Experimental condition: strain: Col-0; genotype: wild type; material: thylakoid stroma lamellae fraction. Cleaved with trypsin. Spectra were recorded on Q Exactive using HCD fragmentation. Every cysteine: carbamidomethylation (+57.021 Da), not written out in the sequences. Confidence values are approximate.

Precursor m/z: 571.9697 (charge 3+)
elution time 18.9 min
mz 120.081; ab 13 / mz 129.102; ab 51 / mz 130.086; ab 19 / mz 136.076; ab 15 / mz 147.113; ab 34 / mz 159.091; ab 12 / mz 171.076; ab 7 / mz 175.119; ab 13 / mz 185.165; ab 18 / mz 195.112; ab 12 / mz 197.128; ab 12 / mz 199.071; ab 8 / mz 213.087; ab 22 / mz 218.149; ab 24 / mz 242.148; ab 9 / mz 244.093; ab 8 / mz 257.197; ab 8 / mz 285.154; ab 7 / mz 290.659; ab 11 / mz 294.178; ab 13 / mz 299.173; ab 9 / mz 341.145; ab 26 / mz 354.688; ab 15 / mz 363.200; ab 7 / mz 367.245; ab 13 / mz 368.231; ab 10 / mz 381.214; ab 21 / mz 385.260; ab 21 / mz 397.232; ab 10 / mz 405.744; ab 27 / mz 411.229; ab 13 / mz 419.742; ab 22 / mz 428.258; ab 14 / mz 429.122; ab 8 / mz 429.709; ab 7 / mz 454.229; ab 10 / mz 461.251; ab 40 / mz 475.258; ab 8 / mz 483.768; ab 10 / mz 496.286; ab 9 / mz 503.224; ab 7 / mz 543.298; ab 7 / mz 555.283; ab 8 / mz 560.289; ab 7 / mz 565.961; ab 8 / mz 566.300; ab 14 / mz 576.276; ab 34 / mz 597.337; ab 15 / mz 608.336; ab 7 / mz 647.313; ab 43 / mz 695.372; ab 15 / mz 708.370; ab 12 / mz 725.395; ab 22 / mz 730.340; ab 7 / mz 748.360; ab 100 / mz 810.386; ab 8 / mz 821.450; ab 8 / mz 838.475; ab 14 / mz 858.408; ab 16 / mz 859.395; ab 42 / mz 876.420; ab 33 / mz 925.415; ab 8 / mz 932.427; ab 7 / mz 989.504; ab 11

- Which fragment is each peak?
  147.113 → y(1)
218.149 → y(2)
461.251 → y(4)
576.276 → y(5)
647.313 → y(6)
748.360 → y(7)
876.420 → y(8)
989.504 → y(9)
257.197 → b(2)
129.102 → b(2)²⁺
385.260 → b(3)
597.337 → b(5)
299.173 → b(5)²⁺
725.395 → b(6)
363.200 → b(6)²⁺
838.475 → b(7)
419.742 → b(7)²⁺
483.768 → b(8)²⁺
130.086 → y(1)-NH3
858.408 → y(8)-H2O
859.395 → y(8)-NH3
429.709 → y(8)-H2O²⁺
367.245 → b(3)-H2O
368.231 → b(3)-NH3
290.659 → b(5)-NH3²⁺
708.370 → b(6)-NH3
354.688 → b(6)-NH3²⁺
821.450 → b(7)-NH3
411.229 → b(7)-NH3²⁺
475.258 → b(8)-NH3²⁺
565.961 → p-H2O³⁺
566.300 → p-NH3³⁺
213.087 → PD internal
242.148 → QL internal
244.093 → DQ internal
341.145 → QPD internal
454.229 → PDQL internal
159.091 → imm W

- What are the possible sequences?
  KKQPDQLQTADGWAK
Confidence in the match: 0.99

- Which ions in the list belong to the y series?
  y1, y2, y4, y5, y6, y7, y8 and y9.

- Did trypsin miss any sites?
  Yes, 2; the enzyme did not cut after K1 and K2.

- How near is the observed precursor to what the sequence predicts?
  The theoretical m/z is 571.9688, which gives an error of +1.6 ppm.

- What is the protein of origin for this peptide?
  Photosystem I reaction center subunit XI, chloroplastic (PSAL, Q9SUI4), residues 175 to 189 (shared; other genes: 1).